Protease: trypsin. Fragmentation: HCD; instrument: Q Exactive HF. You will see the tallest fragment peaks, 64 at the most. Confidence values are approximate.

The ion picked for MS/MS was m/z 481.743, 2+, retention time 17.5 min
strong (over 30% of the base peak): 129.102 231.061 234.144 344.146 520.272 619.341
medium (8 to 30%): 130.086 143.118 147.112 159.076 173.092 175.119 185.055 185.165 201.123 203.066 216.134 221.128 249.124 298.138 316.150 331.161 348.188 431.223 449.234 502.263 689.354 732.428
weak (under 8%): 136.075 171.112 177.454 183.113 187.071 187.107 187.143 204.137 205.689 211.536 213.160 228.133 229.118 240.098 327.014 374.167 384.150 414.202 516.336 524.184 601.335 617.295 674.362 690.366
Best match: DDLVATNSK [0.99]
Mods: none; Theoretical neutral mass: 961.4716 Da; Intensity explained: 74%; Residues whose order the peaks leave open: none
Ion assignments:
129.102 → y1-H2O
130.086 → y1-NH3
143.118 → VA-CO internal
147.112 → y1
171.112 → VA internal
173.092 → AT internal
185.165 → LV-CO internal
201.123 → DL-CO internal
203.066 → a2
213.160 → LV internal
216.134 → y2-H2O
229.118 → DL internal
231.061 → b2
234.144 → y2
316.150 → a3
331.161 → y3-NH3
344.146 → b3
348.188 → y3
374.167 → ATNS internal
431.223 → y4-H2O
449.234 → y4
502.263 → y5-H2O
520.272 → y5
601.335 → y6-H2O
619.341 → y6
732.428 → y7